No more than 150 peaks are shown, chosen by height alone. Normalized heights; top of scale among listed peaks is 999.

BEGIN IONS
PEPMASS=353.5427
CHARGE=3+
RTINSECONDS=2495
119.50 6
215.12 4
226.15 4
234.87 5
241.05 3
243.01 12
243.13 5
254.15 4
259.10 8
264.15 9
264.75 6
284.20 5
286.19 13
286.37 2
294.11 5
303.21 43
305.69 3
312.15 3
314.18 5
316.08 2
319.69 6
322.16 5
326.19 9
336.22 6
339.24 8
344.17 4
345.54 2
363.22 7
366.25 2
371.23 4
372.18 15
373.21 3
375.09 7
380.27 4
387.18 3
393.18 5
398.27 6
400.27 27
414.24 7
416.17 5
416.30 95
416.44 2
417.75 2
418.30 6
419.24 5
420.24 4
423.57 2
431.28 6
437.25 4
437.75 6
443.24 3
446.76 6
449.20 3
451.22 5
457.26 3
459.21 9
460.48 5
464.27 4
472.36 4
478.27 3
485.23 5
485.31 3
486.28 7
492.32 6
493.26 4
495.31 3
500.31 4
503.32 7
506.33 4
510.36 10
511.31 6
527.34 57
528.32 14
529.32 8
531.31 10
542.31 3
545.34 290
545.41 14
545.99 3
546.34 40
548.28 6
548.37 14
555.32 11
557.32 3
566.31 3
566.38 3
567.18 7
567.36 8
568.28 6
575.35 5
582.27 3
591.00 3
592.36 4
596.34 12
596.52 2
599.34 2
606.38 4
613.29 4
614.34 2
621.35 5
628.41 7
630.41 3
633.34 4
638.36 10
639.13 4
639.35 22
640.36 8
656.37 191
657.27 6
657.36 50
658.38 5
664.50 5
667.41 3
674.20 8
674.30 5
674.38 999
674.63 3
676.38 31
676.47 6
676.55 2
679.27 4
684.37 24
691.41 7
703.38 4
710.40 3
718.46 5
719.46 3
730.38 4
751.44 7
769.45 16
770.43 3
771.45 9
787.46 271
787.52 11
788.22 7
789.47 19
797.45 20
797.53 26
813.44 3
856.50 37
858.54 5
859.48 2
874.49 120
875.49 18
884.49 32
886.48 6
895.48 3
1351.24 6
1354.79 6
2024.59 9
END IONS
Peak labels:
- 303.21: y2 +KR
- 416.30: y3 +L
- 545.34: y4 +E
- 674.38: y5 +E
- 787.46: y6 +L
- 874.49: y7 +S
- 437.75: y7++
- 286.19: y2-NH3
- 528.32: y4-NH3
- 656.37: y5-H2O
- 657.36: y5-NH3
- 769.45: y6-H2O
- 770.43: y6-NH3
- 464.27: y8-H2O++
- 254.15: b3-H2O
- 243.13: int. LE
- 459.21: int. SLEE
- 529.32: y4-NH3 isotope
- 546.34: y4 isotope
- 875.49: y7 isotope
First choice: LASLEELKR 99%
Formula: C46H83N13O15
Monoisotopic mass: 1057.6132 Da
Backbone bonds with an ion: 6 of 8
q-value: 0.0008
Protein: Desmoplakin (DSP, P15924)
Order taken from the database: L1-A2, K8-R9

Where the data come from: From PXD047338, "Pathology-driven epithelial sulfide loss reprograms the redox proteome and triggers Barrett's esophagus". The sample is from Homo sapiens. Biopsies lysed in HEN buffer with NBF-Cl; persulfidated proteins enriched (dimedone-based switch) or total proteome after methanol/chloroform precipitation; trypsin digestion, HLB desalting; nanoLC C18 gradient, timsTOF Pro 2 PASEF DDA; PEAKS Online. The sample: material: esophageal biopsy. The protein sample was treated with trypsin for digestion. The instrument was timsTOF Pro 2.